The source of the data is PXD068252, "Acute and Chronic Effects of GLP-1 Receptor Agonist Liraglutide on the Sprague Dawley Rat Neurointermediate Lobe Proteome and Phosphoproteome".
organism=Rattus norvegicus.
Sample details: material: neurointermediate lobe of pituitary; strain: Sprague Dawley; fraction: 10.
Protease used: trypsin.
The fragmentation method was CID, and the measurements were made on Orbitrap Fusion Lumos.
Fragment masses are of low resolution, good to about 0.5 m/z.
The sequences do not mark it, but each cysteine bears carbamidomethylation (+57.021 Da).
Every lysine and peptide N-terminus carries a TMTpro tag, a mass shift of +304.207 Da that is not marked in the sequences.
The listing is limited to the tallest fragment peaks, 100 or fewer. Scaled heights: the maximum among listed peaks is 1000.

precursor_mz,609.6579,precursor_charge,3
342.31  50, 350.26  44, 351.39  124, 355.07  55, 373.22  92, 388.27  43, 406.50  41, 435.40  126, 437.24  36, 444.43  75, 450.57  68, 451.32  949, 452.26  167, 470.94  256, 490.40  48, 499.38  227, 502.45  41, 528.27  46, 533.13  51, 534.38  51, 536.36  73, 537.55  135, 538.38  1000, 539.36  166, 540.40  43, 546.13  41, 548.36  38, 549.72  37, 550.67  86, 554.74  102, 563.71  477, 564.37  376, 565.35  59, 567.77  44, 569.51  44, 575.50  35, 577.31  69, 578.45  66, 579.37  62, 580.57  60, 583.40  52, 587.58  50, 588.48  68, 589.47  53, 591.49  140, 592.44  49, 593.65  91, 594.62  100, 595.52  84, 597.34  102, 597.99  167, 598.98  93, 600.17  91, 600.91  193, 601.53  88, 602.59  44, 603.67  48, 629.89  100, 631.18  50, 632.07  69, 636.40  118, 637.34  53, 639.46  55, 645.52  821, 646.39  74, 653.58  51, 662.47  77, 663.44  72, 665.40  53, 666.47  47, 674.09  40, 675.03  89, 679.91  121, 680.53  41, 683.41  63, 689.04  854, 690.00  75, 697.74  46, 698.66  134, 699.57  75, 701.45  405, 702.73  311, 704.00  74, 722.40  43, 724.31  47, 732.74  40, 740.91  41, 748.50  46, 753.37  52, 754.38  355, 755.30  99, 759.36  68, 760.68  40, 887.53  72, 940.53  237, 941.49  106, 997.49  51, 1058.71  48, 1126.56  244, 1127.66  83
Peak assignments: y1 +K (451.32); y2 +S (538.38); y3 +Y (701.45); y3^2+ (351.39); y5 +GE (887.53); y6^2+ +W (537.55); b3 +TGA (534.38); b4 +G (591.49); b5 +Y (754.38); b6 +W (940.53); b6^2+ (470.94); b7 +G (997.49); b7^2+ (499.38); b8 +E (1126.56); b8^2+ (563.71); b9^2+ +Y (645.52); b10^2+ +S (689.04); b9-H2O^2+ (636.40); b10-H2O^2+ (679.91); a2 or y5-H2O^2+ (435.40); y1 13C (452.26); y2 13C (539.36); b4 13C (592.44); b5 13C (755.30); b6 13C (941.49); b8 13C (1127.66)
Possible sequences:
#1 TGAGYWGEYSK (firm, 99%)
Modified residues: only the fixed ones | Error: +1.2 ppm | Bond coverage: 8 of 10 | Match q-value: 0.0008 | Taxon: Rattus norvegicus